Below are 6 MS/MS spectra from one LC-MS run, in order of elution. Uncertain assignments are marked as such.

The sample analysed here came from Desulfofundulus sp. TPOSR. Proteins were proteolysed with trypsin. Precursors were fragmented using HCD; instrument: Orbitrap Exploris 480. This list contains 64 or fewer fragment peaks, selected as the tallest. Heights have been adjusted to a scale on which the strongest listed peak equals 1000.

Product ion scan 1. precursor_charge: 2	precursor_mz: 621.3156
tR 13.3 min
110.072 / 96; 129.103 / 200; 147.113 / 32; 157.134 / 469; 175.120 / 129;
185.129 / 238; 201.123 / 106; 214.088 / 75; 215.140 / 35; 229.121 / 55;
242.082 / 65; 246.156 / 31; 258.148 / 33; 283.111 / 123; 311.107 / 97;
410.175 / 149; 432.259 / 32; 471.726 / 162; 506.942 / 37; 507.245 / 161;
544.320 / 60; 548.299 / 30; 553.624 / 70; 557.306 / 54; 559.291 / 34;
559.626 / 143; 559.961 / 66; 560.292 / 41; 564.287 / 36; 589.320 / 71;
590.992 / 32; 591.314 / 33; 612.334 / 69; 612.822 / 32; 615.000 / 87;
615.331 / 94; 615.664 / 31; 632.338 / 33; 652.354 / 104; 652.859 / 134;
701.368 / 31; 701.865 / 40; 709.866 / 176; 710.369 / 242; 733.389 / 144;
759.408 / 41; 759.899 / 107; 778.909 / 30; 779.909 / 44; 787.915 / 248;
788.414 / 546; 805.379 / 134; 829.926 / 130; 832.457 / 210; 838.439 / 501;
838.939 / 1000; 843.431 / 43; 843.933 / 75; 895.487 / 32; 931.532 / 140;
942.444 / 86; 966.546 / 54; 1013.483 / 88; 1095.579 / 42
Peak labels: 147.113 = y1; 632.338 = y5; 733.389 = y6; 832.457 = y7; 931.532 = y8; 311.107 = b2; 410.175 = b3; 129.103 = y1-H2O; 283.111 = a2; 589.320 = prec-CH4SO 2+
Top candidate: M[+15.9949]YVVTVDRDK
Reliability: probable
Monoisotopic mass: 1240.6122 Da
Backbone bonds with an ion: 5 of 9
Source protein: Ferredoxin (GFC01_10400, A0A6N7ISX8)

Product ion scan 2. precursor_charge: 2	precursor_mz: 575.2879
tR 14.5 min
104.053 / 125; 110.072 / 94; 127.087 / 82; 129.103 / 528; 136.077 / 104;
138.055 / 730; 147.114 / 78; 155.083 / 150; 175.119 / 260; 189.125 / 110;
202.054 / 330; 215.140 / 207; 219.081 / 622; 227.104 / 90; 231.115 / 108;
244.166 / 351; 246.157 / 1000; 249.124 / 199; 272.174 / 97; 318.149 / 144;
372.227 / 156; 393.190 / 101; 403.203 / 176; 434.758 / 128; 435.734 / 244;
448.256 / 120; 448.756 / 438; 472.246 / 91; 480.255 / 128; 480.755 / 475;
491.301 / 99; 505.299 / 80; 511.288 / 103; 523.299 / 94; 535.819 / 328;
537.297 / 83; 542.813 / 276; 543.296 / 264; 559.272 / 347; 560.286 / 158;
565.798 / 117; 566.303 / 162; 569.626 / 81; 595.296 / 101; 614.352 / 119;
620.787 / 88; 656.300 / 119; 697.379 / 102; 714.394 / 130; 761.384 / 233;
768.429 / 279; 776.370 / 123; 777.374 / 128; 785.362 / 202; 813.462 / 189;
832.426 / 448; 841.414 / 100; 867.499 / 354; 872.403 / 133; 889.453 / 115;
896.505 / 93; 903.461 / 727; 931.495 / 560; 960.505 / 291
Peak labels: 147.114 = y1; 244.166 = y2; 372.227 = y4; 614.352 = y6; 761.384 = y7; 832.426 = y8; 931.495 = y9; 219.081 = b2; 318.149 = b3; 129.103 = y1-H2O; 768.429 = y8-CH4SO; 867.499 = y9-CH4SO; 155.083 = b2-CH4SO; 104.053 = imm(M)
Top candidate: AM[+15.9949]VAM[+15.9949]ELGAPK
Reliability: confident
Monoisotopic mass: 1148.5570 Da
Backbone bonds with an ion: 7 of 10
Source protein: Precorrin-8X methylmutase /cobalt-precorrin 8 methylmutase (SAMN02745219_00947, A0A1M6DKG9)

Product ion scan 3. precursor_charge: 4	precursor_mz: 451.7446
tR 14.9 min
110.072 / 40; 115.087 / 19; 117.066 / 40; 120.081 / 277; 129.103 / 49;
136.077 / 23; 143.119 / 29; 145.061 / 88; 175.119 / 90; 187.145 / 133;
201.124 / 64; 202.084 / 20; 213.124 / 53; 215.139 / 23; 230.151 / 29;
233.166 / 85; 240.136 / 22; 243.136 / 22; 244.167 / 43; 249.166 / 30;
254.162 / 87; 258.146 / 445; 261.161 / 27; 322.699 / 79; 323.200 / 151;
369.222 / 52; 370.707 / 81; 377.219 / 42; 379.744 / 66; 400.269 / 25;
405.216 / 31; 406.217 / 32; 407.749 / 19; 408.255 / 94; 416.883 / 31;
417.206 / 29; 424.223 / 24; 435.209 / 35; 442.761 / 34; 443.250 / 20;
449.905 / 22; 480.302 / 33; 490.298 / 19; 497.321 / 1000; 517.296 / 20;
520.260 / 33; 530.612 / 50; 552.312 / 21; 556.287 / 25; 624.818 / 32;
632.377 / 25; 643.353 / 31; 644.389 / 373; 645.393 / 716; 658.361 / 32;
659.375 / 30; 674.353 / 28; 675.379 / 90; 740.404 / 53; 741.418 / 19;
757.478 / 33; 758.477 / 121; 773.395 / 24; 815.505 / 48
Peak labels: 175.119 = y1; 643.353 = y5; 740.404 = y6; 370.707 = y6 2+; 556.287 = y9 2+; 624.818 = y10 2+; 416.883 = y10 3+; 674.353 = y11 2+; 449.905 = y11 3+; 530.612 = y13 3+; 215.139 = b2; 675.379 = b6-H2O; 187.145 = a2; 110.072 = imm(H); 136.077 = imm(Y)
Top candidate: TLLEVHYAHPPEKNR
Reliability: probable
Monoisotopic mass: 1802.9428 Da
Backbone bonds with an ion: 7 of 14
Source protein: C-di-GMP-binding flagellar brake protein YcgR, contains PilZNR and PilZ domains (SAMN02745219_01566, A0A1M6FVL4)
Likely interfering peptide: SGLFPRPK (2+), giving 145.061 = b2; 244.167 = y2; 258.146 = b3; 400.269 = y3; 405.216 = b4; 497.321 = y4; 644.389 = y5; 757.478 = y6

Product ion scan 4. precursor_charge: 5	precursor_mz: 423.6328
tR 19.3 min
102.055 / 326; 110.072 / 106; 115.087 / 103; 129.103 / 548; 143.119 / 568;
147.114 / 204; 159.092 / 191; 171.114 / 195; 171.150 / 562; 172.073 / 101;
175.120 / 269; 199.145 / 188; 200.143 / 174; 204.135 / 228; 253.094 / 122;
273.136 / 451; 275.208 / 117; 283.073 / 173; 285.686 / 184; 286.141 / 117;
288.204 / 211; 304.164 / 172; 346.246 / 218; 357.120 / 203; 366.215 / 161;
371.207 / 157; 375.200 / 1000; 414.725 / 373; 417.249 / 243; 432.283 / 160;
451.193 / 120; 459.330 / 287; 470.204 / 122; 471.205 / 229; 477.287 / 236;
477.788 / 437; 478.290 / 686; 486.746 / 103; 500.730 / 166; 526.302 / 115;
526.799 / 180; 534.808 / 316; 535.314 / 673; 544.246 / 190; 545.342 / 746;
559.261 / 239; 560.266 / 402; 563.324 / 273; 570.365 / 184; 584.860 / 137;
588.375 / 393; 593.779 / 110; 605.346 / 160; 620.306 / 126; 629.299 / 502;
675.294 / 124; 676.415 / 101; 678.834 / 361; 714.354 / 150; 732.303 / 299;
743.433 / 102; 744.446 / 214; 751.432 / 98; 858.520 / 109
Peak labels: 147.114 = y1; 275.208 = y2; 346.246 = y3; 459.330 = y4; 588.375 = y5; 171.114 = b2; 286.141 = b3; 629.299 = b12 2+; 714.354 = b14 2+; 129.103 = y1-H2O; 570.365 = y5-H2O; 285.686 = y5-H2O 2+; 143.119 = a2; 102.055 = imm(E); 110.072 = imm(H)
Top candidate: AVDHEVEGPHVSIGVELAKK
Reliability: probable
Monoisotopic mass: 2113.1168 Da
Backbone bonds with an ion: 9 of 19

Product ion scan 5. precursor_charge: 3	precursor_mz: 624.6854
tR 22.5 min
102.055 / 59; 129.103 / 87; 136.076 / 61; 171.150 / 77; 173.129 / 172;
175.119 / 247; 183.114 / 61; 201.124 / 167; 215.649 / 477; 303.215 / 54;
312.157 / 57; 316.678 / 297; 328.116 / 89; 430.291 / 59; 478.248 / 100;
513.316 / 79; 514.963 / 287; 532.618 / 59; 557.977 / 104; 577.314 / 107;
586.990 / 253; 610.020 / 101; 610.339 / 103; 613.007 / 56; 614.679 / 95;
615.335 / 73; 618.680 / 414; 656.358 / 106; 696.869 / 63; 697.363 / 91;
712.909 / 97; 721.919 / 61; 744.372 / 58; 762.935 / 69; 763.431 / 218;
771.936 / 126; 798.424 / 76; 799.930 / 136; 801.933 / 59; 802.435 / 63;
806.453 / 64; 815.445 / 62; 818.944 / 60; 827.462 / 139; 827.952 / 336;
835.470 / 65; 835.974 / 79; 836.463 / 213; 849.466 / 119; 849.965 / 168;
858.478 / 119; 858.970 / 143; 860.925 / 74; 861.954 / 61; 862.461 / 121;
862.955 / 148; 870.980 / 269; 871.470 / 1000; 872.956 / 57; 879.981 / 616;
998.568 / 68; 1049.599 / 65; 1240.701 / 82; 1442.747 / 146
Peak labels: 175.119 = y1; 430.291 = y3; 215.649 = y3 2+; 316.678 = y5 2+; 771.936 = y13 2+; 514.963 = y13 3+; 836.463 = y14 2+; 557.977 = y14 3+; 879.981 = y15 2+; 586.990 = y15 3+; 201.124 = b2; 998.568 = b9; 1240.701 = b11; 1442.747 = b13; 799.930 = b14 2+; 849.466 = b15 2+; 744.372 = y6-NH3; 656.358 = y11-NH3 2+; 712.909 = y12-NH3 2+; 762.935 = y13-H2O 2+; 763.431 = y13-NH3 2+; 827.462 = y14-H2O 2+; 827.952 = y14-NH3 2+; 870.980 = y15-H2O 2+; 871.470 = y15-NH3 2+; 183.114 = b2-H2O; 312.157 = b3-H2O; 173.129 = a2; 618.680 = prec-H2O 3+; 102.055 = imm(E); 849.965 = b15 2+ isotope
Top candidate: ISETLNRLALESDRVR
Reliability: confident
Monoisotopic mass: 1871.0225 Da
Backbone bonds with an ion: 8 of 15
Source protein: Putative adenylylsulfate reductase-associated electron transfer protein QmoB (SAMN02745219_03060, A0A1M6L585)

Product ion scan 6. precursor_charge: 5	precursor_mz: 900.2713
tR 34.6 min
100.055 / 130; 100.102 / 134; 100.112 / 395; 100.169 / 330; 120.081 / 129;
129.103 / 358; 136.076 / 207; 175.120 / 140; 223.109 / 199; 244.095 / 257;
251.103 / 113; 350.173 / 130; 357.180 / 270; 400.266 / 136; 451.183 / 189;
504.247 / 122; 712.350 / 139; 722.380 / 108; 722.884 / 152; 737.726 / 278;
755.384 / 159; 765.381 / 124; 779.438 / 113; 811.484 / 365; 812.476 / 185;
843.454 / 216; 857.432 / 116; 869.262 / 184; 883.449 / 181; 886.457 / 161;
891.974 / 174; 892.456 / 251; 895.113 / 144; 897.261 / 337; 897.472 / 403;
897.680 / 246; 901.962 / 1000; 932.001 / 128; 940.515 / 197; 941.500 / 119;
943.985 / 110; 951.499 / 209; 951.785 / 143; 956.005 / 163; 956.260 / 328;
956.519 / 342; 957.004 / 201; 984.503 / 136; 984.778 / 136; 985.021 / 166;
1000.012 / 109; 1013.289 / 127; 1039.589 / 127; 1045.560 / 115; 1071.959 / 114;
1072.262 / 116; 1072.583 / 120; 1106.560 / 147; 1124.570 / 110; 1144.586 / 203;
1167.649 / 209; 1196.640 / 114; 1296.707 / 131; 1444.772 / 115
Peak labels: 175.120 = y1; 504.247 = y4; 712.350 = y6; 943.985 = y16 2+; 737.726 = y19 3+; 451.183 = b4; 120.081 = imm(F); 136.076 = imm(Y)
Top candidate: ASYEINPHGPNQPIKLEGLIDPVKGQWKSVNEFVHANSQR
Reliability: possible